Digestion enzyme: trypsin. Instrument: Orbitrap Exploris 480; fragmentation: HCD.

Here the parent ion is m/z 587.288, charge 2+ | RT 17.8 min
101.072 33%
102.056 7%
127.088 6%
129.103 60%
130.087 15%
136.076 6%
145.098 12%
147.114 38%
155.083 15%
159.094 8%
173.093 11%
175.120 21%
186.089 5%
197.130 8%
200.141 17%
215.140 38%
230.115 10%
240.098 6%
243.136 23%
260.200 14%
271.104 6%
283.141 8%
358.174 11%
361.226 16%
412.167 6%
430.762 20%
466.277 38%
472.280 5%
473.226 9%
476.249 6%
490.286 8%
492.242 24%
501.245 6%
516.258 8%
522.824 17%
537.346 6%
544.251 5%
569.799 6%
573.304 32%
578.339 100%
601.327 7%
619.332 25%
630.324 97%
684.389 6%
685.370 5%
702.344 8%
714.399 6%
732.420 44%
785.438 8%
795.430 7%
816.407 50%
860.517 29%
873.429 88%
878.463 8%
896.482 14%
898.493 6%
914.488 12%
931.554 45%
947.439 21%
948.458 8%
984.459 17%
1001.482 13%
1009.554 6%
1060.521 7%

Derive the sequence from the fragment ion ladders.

The 2+ precursor at m/z 587.288 corresponds to a neutral mass of 1172.561 Da.

y ladder from the C-terminus, baseline water + proton = 19.018:
y1 175.120: +156.102 = R
y3 361.226: +186.106 = tentatively S + V, order unknown
y4 476.249: +115.023 = D
y5 573.304: +97.055 = P
y6 630.324: +57.020 = G
y7 816.407: +186.083 = W
y8 873.429: +57.022 = G
y9 1001.482: +128.053 = Q
Going from the last y ion to the whole peptide (MH+): 172.09 = tentatively A + T, order unknown

Start at 1.007 (a proton) and follow the b series from the N-terminus:
b2 173.093: +172.086 = tentatively A + T, order unknown
b4 358.174: +185.081 = tentatively A + N, or G + Q, order unknown
b5 544.251: +186.077 = W

From these steps alone: <172.086>QGWGPD<186.106>R.

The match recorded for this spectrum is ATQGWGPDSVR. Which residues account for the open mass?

172.086: AT, 172.085 by calculation
186.106: SV, 186.100 by calculation
Calculated mass 1172.557 Da; observed 1172.561 Da.

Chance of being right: 0.99
Labelled peaks: 101.072: immonium Q, 145.098: a2, 155.083: b2-H2O, 159.094: immonium W, 173.093: b2, 175.120: y1, 283.141: b3-H2O, 358.174: b4, 361.226: y3, 476.249: y4, 492.242: y9-H2O^2, 501.245: y9^2, 516.258: a5, 544.251: b5, 573.304: y5, 630.324: y6, 816.407: y7, 873.429: y8, 984.459: y9-NH3, 1001.482: y9
Likely also present: ELAKLEETIK [z=2] - 147.114: y1, 243.136: b2, 260.200: y2, 490.286: y4, 619.332: y5, 732.420: y6, 860.517: y7, 914.488: b8, 931.554: y8